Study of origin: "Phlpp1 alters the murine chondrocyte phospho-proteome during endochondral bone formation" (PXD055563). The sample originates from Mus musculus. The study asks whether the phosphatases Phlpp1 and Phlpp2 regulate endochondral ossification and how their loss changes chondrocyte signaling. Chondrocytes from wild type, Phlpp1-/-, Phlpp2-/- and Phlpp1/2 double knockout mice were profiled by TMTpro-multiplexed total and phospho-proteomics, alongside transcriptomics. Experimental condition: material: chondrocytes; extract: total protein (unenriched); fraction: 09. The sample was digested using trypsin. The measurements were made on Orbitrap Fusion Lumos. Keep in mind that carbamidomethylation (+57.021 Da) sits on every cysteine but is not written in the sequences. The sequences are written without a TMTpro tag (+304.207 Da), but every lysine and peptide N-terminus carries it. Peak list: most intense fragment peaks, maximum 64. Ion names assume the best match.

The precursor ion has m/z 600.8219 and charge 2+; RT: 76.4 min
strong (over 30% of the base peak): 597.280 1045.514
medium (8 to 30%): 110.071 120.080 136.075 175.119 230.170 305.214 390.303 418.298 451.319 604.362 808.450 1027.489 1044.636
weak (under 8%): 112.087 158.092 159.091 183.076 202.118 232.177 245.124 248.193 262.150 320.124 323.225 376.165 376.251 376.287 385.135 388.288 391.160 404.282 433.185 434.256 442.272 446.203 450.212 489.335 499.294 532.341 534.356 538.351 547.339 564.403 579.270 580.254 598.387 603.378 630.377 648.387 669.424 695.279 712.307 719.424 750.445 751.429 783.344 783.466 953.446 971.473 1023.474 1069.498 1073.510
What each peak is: {"175.119": "y1 +R", "262.150": "y2 +S", "450.212": "y4 +GM", "597.280": "y5 +F", "712.307": "y6 +D", "783.344": "y7 +A", "418.298": "b1 +I", "489.335": "b2 +A", "604.362": "b3 +D", "751.429": "b4 +F", "808.450": "b5 +G", "158.092": "y1-NH3", "245.124": "y2-NH3", "376.165": "y3-NH3", "433.185": "y4-NH3", "579.270": "y5-H2O", "580.254": "y5-NH3", "695.279": "y6-NH3", "390.303": "a1", "320.124": "internal DFG", "391.160": "internal ADFG", "112.087": "immonium R-NH3", "120.080": "immonium F", "305.214": "tag ion"}
Interpretation: IADFGMSR
Assignment confidence: secure
Other candidates: none
Modifications: only the fixed ones
Precursor mass error: -0.1 ppm
Bond coverage: 7 of 7
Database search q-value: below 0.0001
Neutral mass: 1199.629 Da
Residues whose order the peaks leave open: none